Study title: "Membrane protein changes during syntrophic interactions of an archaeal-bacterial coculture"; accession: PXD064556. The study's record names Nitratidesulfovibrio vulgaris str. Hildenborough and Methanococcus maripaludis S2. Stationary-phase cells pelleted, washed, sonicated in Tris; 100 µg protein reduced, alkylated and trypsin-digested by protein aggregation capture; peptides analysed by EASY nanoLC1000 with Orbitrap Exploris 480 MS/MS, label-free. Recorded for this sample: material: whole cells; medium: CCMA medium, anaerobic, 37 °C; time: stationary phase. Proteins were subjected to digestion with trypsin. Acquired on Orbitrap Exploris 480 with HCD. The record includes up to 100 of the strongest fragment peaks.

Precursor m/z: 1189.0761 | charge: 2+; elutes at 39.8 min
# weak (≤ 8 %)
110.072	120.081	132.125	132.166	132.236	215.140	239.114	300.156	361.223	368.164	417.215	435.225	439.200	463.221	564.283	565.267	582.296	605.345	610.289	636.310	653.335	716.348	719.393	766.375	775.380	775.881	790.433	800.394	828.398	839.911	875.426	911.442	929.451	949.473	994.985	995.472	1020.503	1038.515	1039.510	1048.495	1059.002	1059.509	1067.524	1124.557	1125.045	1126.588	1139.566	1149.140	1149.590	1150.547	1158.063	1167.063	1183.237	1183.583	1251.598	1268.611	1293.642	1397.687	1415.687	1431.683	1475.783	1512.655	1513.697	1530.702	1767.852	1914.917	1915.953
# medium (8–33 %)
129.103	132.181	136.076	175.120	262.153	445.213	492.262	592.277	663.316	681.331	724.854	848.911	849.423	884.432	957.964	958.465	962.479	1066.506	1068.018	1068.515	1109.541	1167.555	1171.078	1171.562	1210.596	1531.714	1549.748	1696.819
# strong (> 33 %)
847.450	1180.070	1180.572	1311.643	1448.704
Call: ELGYFAFTHTTFDGANLMVSR
ID confidence: 0.99
Formula: C108H157N27O32S
Share of listed intensity explained: 82%
Bonds covered: 20 of 20
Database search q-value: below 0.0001
Protein match: aminomethyltransferase (gcvT, Q72BF2)
Position in protein: 167-187
Protein's organism: Nitratidesulfovibrio vulgaris
Neutral mass: 2376.138 Da
Order not shown by the fragments: none
Ions assigned: 1180.572 [p-NH3^2+], 847.450 [y8], 1180.070 [p-H2O^2+], 1311.643 [y12], 1448.704 [y13], 1210.596 [y11], 1549.748 [y14], 1068.515 [y19^2+ M+1], 958.465 [y17^2+ M+1], 1167.555 [b10], 136.076 [immonium Y], 1109.541 [y10], 175.120 [y1], 962.479 [y9], 1696.819 [y15], 884.432 [y16^2+], 957.964 [y17^2+], 1066.506 [b9], 724.854 [y13^2+], 592.277 [b5-H2O], 1531.714 [b13 M+1], 681.331 [b6], 492.262 [y4], 262.153 [y2], 848.911 [y15^2+], 1068.018 [y19^2+], 445.213 [b4-H2O], 663.316 [b6-H2O], 719.393 [y6], 1767.852 [y16], 300.156 [b3], 361.223 [y3], 1124.557 [y20^2+], 1530.702 [b13], 435.225 [a4], 1048.495 [b9-H2O], 110.072 [immonium H], 120.081 [immonium F], 1059.509 [y19-NH3^2+], 610.289 [b5], 766.375 [y14-H2O^2+], 463.221 [b4], 653.335 [a6], 582.296 [a5], 1039.510 [y18^2+], 775.881 [y14^2+ M+1], 911.442 [b8-H2O], 1038.515 [a9], 875.426 [y16-H2O^2+], 828.398 [b7], 439.200 [int GYFA], 239.114 [int TH], 775.380 [y14^2+], 215.140 [a2], 1268.611 [b11], 716.348 [y13-NH3^2+], 1914.917 [y17], 839.911 [y15-H2O^2+], 368.164 [int GYF], 929.451 [b8], 605.345 [y5], 1415.687 [b12], 790.433 [y7], 1293.642 [y12-H2O], 1431.683 [y13-NH3], 1139.566 [a10], 1059.002 [y19-H2O^2+]